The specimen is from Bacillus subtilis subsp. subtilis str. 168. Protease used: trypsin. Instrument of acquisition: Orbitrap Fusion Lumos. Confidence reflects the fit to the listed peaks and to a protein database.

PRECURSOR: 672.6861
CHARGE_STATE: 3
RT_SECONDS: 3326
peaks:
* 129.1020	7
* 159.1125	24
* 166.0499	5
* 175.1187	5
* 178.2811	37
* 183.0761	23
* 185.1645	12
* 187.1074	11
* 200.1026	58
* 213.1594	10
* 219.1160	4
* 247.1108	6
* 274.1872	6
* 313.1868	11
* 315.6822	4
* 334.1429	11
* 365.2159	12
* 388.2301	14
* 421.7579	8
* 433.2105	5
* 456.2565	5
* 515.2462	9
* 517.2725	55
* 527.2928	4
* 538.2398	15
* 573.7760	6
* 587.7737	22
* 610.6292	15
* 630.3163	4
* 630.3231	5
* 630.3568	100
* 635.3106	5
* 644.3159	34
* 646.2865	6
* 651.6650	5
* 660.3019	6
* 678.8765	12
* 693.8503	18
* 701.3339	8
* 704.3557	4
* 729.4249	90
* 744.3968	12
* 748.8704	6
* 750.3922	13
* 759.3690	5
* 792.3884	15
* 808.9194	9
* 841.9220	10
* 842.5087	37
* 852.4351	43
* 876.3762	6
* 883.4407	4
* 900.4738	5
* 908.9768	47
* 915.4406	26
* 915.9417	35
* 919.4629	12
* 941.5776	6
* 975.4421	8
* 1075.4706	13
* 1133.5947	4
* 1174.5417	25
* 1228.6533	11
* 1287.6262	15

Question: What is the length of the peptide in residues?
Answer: Length: 18 residues.

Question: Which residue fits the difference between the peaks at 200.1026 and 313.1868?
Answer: Subtraction gives 113.0842, which matches the residue mass of leucine or isoleucine (L/I) (113.0841).

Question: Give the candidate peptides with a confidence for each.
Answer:
#1 AQISEMKDGDVLVLENVR (prob. 0.99)

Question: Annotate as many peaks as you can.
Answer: 630.3568 [y5+] | 729.4249 [y6+] | 200.1026 [b2+] | 517.2725 [y4+] | 908.9768 [y16++] | 852.4351 [y15++] | 842.5087 [y7+] | 644.3159 [b12++] | 1174.5417 [b11+] | 183.0761 [b2-NH3+] | 587.7737 [b11++] | 693.8503 [b13++] | 538.2398 [b10++] | 1287.6262 [b12+] | 388.2301 [y3+] | 1075.4706 [b10+] | 750.3922 [b14++] | 365.2159 [y6++] | 185.1645 [int. VL-CO] | 744.3968 [y13++] | 678.8765 [y12++] | 313.1868 [b3+] | 1228.6533 [y11+] | 213.1594 [int. VL] | 808.9194 [y14++] | 421.7579 [y7++] | 941.5776 [y8+] | 660.3019 [b6+] | 274.1872 [y2+] | 635.3106 [b12-H2O++] | 175.1187 [y1+] | 315.6822 [y5++]

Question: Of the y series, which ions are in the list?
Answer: y1, y2, y3, y4, y5, y6, y7, y8, y11, y12, y13, y14, y15 and y16.

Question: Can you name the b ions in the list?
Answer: b2, b3, b6, b10, b11, b12, b13 and b14.

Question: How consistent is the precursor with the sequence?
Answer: Expected m/z 672.6859; deviation +0.4 ppm.